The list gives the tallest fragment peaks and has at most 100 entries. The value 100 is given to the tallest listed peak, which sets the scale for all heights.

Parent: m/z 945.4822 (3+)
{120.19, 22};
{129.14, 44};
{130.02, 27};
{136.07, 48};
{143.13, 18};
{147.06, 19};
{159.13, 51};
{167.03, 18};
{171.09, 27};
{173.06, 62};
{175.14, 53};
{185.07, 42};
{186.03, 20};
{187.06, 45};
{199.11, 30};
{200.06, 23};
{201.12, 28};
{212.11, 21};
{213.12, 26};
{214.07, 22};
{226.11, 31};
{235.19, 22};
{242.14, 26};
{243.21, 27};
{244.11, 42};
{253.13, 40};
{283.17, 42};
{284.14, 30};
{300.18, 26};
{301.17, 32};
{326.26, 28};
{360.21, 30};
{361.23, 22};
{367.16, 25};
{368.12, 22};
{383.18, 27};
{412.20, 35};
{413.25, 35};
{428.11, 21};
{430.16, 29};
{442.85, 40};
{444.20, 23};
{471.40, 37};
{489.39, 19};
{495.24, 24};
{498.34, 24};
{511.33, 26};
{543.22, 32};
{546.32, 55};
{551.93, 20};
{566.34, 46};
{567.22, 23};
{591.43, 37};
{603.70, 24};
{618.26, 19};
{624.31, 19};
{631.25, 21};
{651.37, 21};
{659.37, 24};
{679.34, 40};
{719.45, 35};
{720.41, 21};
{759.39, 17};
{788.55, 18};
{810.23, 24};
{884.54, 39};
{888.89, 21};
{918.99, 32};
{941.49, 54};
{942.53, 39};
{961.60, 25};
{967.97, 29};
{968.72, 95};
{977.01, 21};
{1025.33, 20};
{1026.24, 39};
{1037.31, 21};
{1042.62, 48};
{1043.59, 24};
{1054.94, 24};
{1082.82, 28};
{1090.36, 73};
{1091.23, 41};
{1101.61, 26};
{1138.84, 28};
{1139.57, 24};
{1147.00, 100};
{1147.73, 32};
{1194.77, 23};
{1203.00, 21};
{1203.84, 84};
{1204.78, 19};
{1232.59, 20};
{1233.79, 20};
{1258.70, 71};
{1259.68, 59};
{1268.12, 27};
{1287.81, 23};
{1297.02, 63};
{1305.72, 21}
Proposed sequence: DGAGELLEDVRLFDVYTGPQIGEGRK
Estimated probability: 0.99
Calculated monoisotopic mass: 2833.4246 Da; Precursor mass error: +0.0 ppm; Source protein: Phenylalanine--tRNA ligase beta subunit (pheT, I7G3K9); Order not shown by the fragments: D1-G2, E8-V10, R11-Y16, P19-Q20, G24-R25
Fragment annotation: 120.19 imm F; 129.14 y1-H2O; 136.07 imm Y; 147.06 y1; 173.06 b2; 226.11 b3-H2O; 244.11 b3; 301.17 b4; 360.21 y3; 412.20 b5-H2O; 430.16 b5; 442.85 y8++; 471.40 y9++; 489.39 y4; 543.22 b6; 546.32 y5; 659.37 y6; 884.54 y8; 918.99 y16++; 941.49 y9; 942.53 y9 isotope; 1042.62 y10; 1043.59 y10 isotope; 1090.36 y19++; 1147.00 y20++

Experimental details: Species of origin: Mycolicibacterium smegmatis. Experimental condition: material: whole cells; medium: Middlebrook 7H9; time: mid-exponential phase (OD600 0.8); genotype: wild type. Cleaved with trypsin. Tandem mass spectra were obtained on Orbitrap Fusion. Fragment masses are of low resolution, good to about 0.5 m/z.